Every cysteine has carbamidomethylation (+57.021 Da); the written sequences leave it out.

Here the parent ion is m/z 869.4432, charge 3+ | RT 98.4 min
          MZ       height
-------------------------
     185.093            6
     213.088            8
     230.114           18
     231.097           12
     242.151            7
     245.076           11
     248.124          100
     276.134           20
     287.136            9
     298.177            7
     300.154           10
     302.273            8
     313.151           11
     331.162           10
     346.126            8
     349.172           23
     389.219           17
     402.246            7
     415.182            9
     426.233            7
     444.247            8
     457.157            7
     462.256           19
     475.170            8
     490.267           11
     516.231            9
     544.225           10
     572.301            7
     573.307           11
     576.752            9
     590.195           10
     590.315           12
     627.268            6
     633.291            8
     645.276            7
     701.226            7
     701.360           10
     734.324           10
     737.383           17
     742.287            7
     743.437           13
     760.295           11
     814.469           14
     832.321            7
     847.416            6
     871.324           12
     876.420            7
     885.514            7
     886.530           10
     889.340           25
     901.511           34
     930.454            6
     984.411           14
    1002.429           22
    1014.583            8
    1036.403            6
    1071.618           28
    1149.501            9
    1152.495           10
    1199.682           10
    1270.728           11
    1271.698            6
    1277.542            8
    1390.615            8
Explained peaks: 402.25 y3 +NLR, 743.44 y6 +EVI, 814.47 y7 +A, 901.51 y8 +S, 1014.58 y9 +I, 1071.62 y10 +G, 1199.68 y11 +Q, 1270.73 y12 +A, 876.42 b9, 1152.50 b11 +EM(+15.99), 276.13 a3, 300.15 int. AEV
Sequence: M(+15.99)VGTSLEAAEM(+15.99)LAAQGISAEVINLR
P(correct): 0.90
Modified residues: oxidation on M1 and oxidation on M11
Mass error: -0.5 ppm
Matched intensity: 21%
Backbone bonds with an ion: 10 of 24
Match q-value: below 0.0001
Source protein: Pyruvate dehydrogenase E1 component subunit beta (PDH, D8LIJ4)
Position in protein: 247-271
Protein's organism: Ectocarpus siliculosus
Order not fixed by the main ion series: M1-A9, E10-M11, L12-A13, E20-I22, N23-R25

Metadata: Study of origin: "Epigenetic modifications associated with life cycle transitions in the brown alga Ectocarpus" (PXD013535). Sample from Ectocarpus siliculosus. Experimental condition: strain: Ec32; material: histones from isolated nuclei; extract: acid-extracted histones, SDS-PAGE gel band, protease digest. Digestion of the proteins employed trypsin. The mass spectrometer used was Q Exactive HF-X, with HCD as the fragmentation method.